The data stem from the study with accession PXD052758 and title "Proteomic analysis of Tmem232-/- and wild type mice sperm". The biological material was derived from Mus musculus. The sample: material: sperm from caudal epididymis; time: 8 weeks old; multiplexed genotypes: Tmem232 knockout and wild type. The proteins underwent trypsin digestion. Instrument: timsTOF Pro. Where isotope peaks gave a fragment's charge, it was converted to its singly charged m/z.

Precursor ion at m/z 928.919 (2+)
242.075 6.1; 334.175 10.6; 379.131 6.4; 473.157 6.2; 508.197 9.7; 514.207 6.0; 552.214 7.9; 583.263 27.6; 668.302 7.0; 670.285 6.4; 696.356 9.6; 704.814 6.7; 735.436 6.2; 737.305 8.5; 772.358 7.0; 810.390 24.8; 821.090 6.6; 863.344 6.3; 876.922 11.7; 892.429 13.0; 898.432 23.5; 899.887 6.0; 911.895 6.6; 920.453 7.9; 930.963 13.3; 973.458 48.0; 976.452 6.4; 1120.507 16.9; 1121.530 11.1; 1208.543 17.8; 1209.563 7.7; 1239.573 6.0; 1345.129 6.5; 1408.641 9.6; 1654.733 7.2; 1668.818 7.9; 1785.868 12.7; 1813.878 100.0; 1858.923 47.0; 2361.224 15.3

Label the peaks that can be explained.
y4 (583.263), y5 +L (696.356), y6 +N (810.390), y7 +Y (973.458), y8 +F (1120.507), y11 +SNS (1408.641), y11^2 (704.814), b3 +SVF (334.175), b7 (737.305)

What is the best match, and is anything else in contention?
SVFDSNSFYNLC[Carbamidomethyl]FTR [99%]

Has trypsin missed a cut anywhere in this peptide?
No missed cleavages.